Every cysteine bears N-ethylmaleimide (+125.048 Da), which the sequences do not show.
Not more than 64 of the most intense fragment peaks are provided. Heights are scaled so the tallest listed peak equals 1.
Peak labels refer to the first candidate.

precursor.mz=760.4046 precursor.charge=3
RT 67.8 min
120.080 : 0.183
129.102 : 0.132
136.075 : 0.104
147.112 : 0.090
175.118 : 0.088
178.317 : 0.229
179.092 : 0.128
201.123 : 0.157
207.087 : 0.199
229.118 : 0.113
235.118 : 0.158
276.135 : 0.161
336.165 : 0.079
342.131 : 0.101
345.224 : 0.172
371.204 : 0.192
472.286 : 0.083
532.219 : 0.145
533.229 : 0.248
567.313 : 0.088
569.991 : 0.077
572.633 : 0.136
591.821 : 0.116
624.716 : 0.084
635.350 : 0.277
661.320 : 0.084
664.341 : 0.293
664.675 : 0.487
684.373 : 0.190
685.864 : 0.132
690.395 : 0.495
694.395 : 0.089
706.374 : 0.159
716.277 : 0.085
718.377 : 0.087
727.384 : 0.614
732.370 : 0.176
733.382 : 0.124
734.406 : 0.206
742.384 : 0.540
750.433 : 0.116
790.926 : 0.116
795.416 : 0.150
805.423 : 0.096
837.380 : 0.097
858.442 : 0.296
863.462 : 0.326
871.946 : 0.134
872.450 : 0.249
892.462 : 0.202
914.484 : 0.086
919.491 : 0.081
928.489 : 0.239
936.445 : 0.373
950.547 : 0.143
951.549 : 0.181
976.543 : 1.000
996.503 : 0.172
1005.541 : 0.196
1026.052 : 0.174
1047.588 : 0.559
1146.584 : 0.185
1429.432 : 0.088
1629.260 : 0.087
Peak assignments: y1 = 175.118 | y6 = 690.395 | y7 = 805.423 | y8 = 892.462 | y9 = 1005.541 | y10^2+ = 567.313 | y14^2+ = 750.433 | y19^2+ = 1026.052 | y19^3+ = 684.373 | b2 = 229.118 | b8 = 837.380 | b9 = 936.445 | b11 = 1146.584 | b15^2+ = 795.416 | b13-NH3^2+ = 685.864 | a2 = 201.123 | imm(Y) = 136.075
Call: DLVEDHAGVPLKLSDPVVGYR
How sure: near certain
Modifications: none | Intensity explained: 23% | Bond coverage: 10 of 20 | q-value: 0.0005 | Order taken from the database: D1-L2, V3-A7, P10-L11, P16-Y20

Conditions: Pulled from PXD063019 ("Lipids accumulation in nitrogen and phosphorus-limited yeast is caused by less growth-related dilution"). Species listed for the study: Yarrowia lipolytica and Rhodotorula toruloides. The sample: strain: IFO0880; material: cells; method: label-free data-dependent acquisition, Orbitrap Fusion Lumos. Digest: trypsin. Fragmented by HCD.